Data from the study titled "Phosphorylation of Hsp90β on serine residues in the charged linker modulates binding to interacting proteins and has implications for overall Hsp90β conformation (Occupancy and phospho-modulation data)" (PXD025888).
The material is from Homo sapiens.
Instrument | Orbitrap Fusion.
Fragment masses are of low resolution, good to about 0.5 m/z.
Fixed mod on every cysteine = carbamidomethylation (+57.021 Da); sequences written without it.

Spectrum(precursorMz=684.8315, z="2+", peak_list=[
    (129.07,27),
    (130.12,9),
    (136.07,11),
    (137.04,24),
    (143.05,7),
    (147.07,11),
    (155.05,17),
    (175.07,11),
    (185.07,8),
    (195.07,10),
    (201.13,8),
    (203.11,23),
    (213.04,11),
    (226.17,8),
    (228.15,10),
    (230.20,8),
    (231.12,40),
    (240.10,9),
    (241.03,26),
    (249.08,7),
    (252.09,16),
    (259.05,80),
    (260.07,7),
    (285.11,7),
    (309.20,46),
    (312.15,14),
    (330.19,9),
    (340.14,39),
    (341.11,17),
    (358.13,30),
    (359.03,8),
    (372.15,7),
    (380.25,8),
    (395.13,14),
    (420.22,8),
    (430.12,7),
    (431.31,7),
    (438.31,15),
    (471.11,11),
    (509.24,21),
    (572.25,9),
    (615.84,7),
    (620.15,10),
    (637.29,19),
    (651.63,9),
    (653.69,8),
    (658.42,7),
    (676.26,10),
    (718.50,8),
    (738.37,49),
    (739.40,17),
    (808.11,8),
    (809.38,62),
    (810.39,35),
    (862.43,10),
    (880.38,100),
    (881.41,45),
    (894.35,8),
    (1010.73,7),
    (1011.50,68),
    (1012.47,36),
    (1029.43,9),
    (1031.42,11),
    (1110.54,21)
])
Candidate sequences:
#1 EEVMAATQAEGPK(+8): 99%
Elemental formula: C50[13C]6H93N13[15N]2O22S
Organism: Homo sapiens
Neutral mass: 1367.648 Da
Peak labels: 137.04 y1-H2O; 155.05 y1; 231.12 a2; 241.03 b2-H2O; 252.09 y2; 259.05 b2; 309.20 y3; 330.19 a3; 340.14 b3-H2O; 358.13 b3; 359.03 b3 M+1; 420.22 y4-H2O; 438.31 y4; 471.11 b4-H2O; 509.24 y5; 637.29 y6; 738.37 y7; 739.40 y7 M+1; 809.38 y8; 810.39 y8 M+1; 862.43 y9-H2O; 880.38 y9; 881.41 y9 M+1; 1011.50 y10; 1012.47 y10 M+1; 1110.54 y11